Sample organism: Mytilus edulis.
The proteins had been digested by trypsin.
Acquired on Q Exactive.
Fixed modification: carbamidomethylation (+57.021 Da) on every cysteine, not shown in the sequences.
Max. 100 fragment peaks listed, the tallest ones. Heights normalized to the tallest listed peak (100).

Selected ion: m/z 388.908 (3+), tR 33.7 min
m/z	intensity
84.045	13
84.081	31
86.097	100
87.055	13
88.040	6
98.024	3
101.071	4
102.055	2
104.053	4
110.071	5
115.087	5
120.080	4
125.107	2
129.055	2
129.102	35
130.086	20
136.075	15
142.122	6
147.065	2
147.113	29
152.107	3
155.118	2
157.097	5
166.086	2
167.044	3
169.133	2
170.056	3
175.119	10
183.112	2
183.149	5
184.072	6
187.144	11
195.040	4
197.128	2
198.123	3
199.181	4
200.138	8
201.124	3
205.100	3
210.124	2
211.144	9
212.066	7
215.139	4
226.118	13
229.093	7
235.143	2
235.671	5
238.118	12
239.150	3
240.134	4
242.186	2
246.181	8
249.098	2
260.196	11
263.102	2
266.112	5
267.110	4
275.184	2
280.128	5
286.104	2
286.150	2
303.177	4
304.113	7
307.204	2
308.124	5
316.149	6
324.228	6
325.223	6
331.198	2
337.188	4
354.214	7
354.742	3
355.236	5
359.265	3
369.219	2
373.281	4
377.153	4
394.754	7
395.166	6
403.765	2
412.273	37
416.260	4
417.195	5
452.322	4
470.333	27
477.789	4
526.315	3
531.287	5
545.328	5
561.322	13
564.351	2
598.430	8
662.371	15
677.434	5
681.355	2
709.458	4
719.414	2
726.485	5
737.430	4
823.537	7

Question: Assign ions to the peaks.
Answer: 84.045 [Q-NH3 immonium] | 84.081 [K-NH3 immonium] | 86.097 [L/I immonium] | 87.055 [a1] | 101.071 [Q immonium] | 129.102 [y1-H2O] | 130.086 [y1-NH3] | 147.113 [y1] | 183.149 [internal LP-CO] | 187.144 [y3^2] | 198.123 [internal PQ-CO] | 211.144 [internal LP] | 212.066 [b2-NH3] | 226.118 [internal PQ] | 229.093 [b2] | 235.671 [y4^2] | 242.186 [y2-H2O] | 260.196 [y2] | 275.184 [y7^3] | 324.228 [internal PLL] | 354.214 [internal PQK] | 355.236 [y6-NH3^2] | 373.281 [y3] | 412.273 [y7^2] | 452.322 [y4-H2O] | 470.333 [y4] | 564.351 [internal PQKPL] | 598.430 [y5] | 677.434 [internal PQKPLL] | 709.458 [y6-NH3] | 726.485 [y6] | 823.537 [y7]

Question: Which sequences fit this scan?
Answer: NNLPQKPLLK (99%)